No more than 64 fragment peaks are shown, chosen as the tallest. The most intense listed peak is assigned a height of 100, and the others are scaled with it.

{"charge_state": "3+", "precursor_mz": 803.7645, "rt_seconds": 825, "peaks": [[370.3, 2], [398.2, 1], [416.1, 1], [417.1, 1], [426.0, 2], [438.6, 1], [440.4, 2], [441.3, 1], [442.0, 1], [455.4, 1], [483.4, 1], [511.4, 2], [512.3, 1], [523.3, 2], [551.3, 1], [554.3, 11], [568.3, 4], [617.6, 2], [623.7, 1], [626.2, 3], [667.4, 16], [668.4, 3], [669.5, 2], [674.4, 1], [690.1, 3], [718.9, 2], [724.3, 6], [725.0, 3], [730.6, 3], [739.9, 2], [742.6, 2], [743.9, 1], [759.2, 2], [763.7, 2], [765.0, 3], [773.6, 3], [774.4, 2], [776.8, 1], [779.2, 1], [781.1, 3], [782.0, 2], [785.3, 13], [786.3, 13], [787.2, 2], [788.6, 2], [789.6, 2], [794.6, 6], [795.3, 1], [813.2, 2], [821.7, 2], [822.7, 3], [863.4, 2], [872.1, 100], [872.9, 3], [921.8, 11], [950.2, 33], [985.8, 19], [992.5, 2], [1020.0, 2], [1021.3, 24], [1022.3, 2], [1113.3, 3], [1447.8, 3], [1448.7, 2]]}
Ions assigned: y14 (1447.8); y14^2+ (724.3); y17^2+ (872.1); y18^2+ (921.8); y19^2+ (950.2); y20^2+ (985.8); y21^2+ (1021.3); y23^2+ (1113.3); b6 (511.4); b7 (568.3); b8 (667.4); b17^2+ (759.2); y15-H2O^2+ (765.0); b8 iso1 (668.4); y14 iso1 (1448.7)
ID: AIAIAAGVPVVPGTDSPISSLHEAH
How sure: 90%
Modified residues: none | Molecular formula: C107H173N29O34 | Calculated mass: 2408.2700 Da | Error: +0.7 ppm | Bond coverage: 8 of 24 | Termini: one end was not made by the enzyme | Stretches of unproven order: A1-I2, A3-I4, P9-V11, P12-P17, I18-H25

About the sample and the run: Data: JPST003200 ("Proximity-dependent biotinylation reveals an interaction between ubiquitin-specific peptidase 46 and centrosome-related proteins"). Sampled organism(s): Mus musculus. Recorded for this sample: strain: Neuro2a; material: cells; treatment: biotin; extract: streptavidin pull-down, SDS-PAGE gel slice, in-gel trypsin digest; method: nanoLC C18, LTQ-Orbitrap Velos Pro, data-dependent CID. Enzyme: trypsin. Fragments were measured at unit resolution, so match them within 0.5 m/z.